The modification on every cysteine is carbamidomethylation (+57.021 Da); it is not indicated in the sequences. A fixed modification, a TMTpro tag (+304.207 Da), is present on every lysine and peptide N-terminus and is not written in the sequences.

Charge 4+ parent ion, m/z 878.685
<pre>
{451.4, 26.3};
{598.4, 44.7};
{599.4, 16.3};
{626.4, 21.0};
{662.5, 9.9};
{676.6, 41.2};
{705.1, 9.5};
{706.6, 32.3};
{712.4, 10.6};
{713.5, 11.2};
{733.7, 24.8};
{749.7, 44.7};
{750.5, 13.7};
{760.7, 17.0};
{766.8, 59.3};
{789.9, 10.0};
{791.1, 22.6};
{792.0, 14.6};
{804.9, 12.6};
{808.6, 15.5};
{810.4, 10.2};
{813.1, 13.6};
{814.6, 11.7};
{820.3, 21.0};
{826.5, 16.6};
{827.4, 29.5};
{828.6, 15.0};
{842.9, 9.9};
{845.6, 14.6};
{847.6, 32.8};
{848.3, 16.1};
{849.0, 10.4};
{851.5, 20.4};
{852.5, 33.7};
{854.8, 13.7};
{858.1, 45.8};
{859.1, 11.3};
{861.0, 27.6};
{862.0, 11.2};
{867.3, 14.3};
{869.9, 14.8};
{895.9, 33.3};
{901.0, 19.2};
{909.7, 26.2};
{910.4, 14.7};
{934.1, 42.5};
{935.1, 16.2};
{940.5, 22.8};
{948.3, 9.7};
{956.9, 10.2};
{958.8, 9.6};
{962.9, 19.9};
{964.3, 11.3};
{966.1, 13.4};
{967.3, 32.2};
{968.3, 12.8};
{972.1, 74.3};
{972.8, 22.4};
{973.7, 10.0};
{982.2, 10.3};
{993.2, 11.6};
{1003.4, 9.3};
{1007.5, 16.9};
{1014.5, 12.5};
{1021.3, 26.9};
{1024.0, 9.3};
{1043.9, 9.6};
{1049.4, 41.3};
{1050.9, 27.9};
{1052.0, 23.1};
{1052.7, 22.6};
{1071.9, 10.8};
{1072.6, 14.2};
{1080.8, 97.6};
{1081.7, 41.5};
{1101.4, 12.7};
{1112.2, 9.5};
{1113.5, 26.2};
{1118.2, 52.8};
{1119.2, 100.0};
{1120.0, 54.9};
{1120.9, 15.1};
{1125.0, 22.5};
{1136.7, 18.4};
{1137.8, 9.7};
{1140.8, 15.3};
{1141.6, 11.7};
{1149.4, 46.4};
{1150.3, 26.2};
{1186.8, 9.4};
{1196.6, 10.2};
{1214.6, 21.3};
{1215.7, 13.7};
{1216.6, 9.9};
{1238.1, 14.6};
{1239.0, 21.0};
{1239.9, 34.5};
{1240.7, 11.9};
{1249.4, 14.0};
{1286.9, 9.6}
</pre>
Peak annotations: y1 +K = 451.4 | y2 +F = 598.4 | y3 +D = 713.5 | y4 +N = 827.4 | y5 +I = 940.5 | y9 2+ = 706.6 | y13 2+ = 967.3 | y14 2+ +I = 1024.0 | y15 2+ +G = 1052.7 | y16 2+ +G = 1080.8 | y17 2+ +H = 1149.4 | y17 3+ = 766.8 | b3 +ASY = 626.4 | b6 +PCM = 1014.5 | b8 +SL = 1214.6 | b9 2+ +H = 676.6 | b10 2+ +G = 705.1 | b12 2+ +GI = 789.9 | b13 2+ +D = 847.6 | b16 2+ +Q(+0.98)YD = 1050.9 | b18 2+ +RD = 1186.8 | b20 2+ +SI = 1286.9 | b20 3+ = 858.1 | b21 3+ +I = 895.9 | b22 3+ +N = 934.1 | b8-H2O = 1196.6 | y7 or y17-H2O 2+ = 1140.8 | y2 isotope = 599.4 | y4 isotope = 828.6 | b8 isotope = 1215.7
Ranking: {"ASYPCMSLHGGIDQ(+0.98)YDRDSIINDFK": 0.75, "ASYPCMSLHGGIDQYDRDSIINDFK at M+1": 0.15}
Deamidation and a 13C precursor both add about 1 Da.
Protein's organism: Homo sapiens

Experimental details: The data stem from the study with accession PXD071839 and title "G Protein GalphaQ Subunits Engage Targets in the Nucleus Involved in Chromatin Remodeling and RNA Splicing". The sample analysed here came from Homo sapiens. Biotin labeling (500 µM, 1 h), streptavidin pulldown, on-bead trypsin digestion, TMT10plex labeling, high-pH reversed-phase fractionation into 8 fractions; nano-LC C18 on Orbitrap Fusion with multinotch SPS-MS3; Proteome Discoverer 2.4. Proteins were digested with trypsin. Acquisition details: instrument Orbitrap Fusion, fragmentation CID. Fragment m/z values are accurate only to about 0.5.